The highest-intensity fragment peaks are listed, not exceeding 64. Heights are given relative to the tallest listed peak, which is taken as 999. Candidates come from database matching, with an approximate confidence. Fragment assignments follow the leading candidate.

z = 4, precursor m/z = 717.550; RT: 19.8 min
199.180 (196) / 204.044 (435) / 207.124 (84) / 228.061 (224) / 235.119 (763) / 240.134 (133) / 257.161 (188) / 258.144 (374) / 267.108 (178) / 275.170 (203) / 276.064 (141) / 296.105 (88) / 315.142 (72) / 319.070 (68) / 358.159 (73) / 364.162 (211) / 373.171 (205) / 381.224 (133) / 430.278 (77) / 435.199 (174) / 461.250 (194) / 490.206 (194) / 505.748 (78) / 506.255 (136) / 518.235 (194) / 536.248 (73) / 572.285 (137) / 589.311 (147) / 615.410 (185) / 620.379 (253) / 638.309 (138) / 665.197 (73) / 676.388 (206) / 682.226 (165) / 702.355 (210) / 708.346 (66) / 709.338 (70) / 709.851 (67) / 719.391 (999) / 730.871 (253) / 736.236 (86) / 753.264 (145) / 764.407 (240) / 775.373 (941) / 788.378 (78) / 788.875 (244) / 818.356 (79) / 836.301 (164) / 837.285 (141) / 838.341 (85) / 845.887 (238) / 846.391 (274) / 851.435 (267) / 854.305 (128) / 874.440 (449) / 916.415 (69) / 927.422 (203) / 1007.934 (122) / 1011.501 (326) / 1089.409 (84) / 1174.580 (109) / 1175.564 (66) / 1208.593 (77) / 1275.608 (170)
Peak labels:
b1: 204.044
internal PH-CO: 207.124
internal PH: 235.119
y2-H2O: 257.161
y2-NH3: 258.144
internal HE: 267.108
y2: 275.170
internal QW: 315.142
b2: 319.070
internal PHE: 364.162
internal PHEA: 435.199
y3: 461.250
y8 2+: 506.255
internal PHEAT: 536.248
y4-NH3: 572.285
y4: 589.311
y10 2+: 638.309
b5: 682.226
y11 2+: 702.355
y12 2+: 730.871
b6: 753.264
y6: 775.373
y13 2+: 788.378
b7-H2O: 836.301
y14 2+: 845.887
y14 2+ isotope: 846.391
b7: 854.305
y7: 874.440
y15 2+: 927.422
y8: 1011.501
y9: 1174.580
y10: 1275.608
Assignment: (carb)-C(cam)DPHEATC(cam)YDDGKTYHVGEQWQK (99%)
Chemical formula: C121H171N35O43S2
Intensity explained: 59%
Protein's organism: Homo sapiens
Order taken from the database: P3-E5, G18-E19, Q22-K23

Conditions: Sample from Homo sapiens. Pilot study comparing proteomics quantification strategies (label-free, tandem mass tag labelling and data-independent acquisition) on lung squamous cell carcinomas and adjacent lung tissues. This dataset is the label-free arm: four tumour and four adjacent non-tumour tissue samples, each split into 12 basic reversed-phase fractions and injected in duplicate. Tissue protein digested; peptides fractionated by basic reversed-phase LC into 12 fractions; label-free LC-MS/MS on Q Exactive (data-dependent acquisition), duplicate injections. Sample details: material: lung tissue; clinical group: lung squamous cell carcinoma tumor; method: label-free LC-MS/MS, Q Exactive, basic reversed-phase fractionation; fraction: bRPLC fraction 04. enzyme=trypsin. Fragmentation: HCD.